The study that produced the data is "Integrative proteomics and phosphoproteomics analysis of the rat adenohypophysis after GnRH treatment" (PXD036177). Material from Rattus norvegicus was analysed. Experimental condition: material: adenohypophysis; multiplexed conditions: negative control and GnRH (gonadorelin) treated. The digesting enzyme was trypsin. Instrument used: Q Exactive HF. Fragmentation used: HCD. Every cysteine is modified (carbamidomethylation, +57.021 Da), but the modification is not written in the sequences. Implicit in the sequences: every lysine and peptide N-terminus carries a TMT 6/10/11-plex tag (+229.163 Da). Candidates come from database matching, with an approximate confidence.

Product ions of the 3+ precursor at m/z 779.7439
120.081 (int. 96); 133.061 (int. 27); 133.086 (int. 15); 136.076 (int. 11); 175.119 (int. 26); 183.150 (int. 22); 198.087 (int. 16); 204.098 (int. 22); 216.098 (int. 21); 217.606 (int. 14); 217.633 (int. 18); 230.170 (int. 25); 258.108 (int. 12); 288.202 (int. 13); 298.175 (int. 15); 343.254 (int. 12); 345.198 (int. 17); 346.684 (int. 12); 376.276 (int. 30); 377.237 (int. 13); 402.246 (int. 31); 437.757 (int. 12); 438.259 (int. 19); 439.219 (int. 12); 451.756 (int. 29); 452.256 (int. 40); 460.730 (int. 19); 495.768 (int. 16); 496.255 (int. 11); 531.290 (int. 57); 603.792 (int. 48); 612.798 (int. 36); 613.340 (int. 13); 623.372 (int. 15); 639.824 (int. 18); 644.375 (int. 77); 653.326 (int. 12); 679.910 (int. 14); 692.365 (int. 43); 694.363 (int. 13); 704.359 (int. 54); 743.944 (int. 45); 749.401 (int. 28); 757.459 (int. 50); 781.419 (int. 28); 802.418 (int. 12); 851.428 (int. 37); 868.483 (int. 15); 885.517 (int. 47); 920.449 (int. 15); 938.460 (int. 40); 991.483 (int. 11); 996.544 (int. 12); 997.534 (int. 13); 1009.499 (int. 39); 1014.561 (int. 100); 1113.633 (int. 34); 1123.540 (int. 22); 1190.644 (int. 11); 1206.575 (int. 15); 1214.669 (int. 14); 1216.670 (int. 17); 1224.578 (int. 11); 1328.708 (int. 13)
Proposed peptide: INSCFSANTVEQILENLR [confident, 99%]
Mods: only the fixed ones; Formula: C97[13C]4H166N27[15N]O33S; Calculated mass: 2336.1997 Da; Matched intensity: 56%; Protein: 3-hydroxyisobutyryl-CoA hydrolase, mitochondrial (Hibch, Q5XIE6); Protein's organism: Rattus norvegicus; Neutral mass: 2336.210 Da; Order not fixed by the main ion series: N2-C4
Marked peaks:
imm F: 120.081
y1: 175.119
int NT-H2O: 198.087
int NT: 216.098
intact tag: 230.170
int EQ: 258.108
y2: 288.202
b1: 343.254
y3: 402.246
y4: 531.290
y5: 644.375
b4: 704.359
y6: 757.459
b5: 851.428
y7-NH3: 868.483
y7: 885.517
b6-H2O: 920.449
b6: 938.460
b7-H2O: 991.483
y8-H2O: 996.544
y8-NH3: 997.534
b7: 1009.499
y8: 1014.561
y9: 1113.633
b8: 1123.540
b9-H2O: 1206.575
y10: 1214.669
b9: 1224.578
y11: 1328.708